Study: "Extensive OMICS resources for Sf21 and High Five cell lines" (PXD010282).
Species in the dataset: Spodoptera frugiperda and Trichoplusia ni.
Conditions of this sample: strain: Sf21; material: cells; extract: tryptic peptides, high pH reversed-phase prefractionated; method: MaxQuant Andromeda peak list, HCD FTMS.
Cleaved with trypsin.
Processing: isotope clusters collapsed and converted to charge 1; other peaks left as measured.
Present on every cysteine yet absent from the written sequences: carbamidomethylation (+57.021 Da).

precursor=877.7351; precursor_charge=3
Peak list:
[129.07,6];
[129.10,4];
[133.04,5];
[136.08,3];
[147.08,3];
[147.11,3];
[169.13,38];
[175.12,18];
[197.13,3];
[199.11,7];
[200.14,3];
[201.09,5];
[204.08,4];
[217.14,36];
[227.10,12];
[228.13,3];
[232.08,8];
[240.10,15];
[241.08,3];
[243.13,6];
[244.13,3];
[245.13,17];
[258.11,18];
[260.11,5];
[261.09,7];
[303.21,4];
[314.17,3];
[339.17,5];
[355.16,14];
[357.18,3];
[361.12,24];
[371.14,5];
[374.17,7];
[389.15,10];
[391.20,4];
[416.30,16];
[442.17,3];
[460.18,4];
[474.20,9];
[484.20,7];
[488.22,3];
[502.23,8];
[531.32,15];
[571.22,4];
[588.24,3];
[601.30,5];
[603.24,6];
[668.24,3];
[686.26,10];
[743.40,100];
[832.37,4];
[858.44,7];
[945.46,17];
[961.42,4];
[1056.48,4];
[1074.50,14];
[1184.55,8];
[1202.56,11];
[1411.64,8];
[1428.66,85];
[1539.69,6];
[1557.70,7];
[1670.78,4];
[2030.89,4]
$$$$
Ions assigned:
y6: 743.40
y12: 1428.66
a2: 217.14
int. CAE: 361.12
y1: 175.12
int. EQ: 258.11
y8: 945.46
b2: 245.13
y3: 416.30
int. EQ-H2O: 240.10
y4: 531.32
b9: 1074.50
int. PEQ: 355.16
int. EP: 227.10
y10: 1202.56
int. MEQ: 389.15
int. PEQESD: 686.26
int. CAEL: 474.20
int. CA: 232.08
y10-H2O: 1184.55
b12-H2O: 1411.64
b4: 502.23
b3: 374.17
b13: 1557.70
int. EP-CO: 199.11
int. EPEQ: 484.20
int. ME: 261.09
y7: 858.44
int. EL: 243.13
b13-H2O: 1539.69
int. EQV-H2O: 339.17
imm(C(cam)): 133.04
b5: 601.30
int. MEQ-H2O: 371.14
int. AE: 201.09
int. VC: 260.11
y17: 2030.89
b8: 961.42
y14: 1670.78
b9-H2O: 1056.48
b7: 832.37
int. CA-CO: 204.08
y2: 303.21
int. AEL: 314.17
int. EQV: 357.18
int. MEQV: 488.22
y3-NH3^2: 200.14
int. QV: 228.13
Sequence: LMEQVCAELEPEQESDPDDIKR
Chance of being right: 0.99
Modifications: only the fixed ones | Monoisotopic mass: 2630.1840 Da | Share of listed intensity explained: 87% | Bonds covered: 17 of 21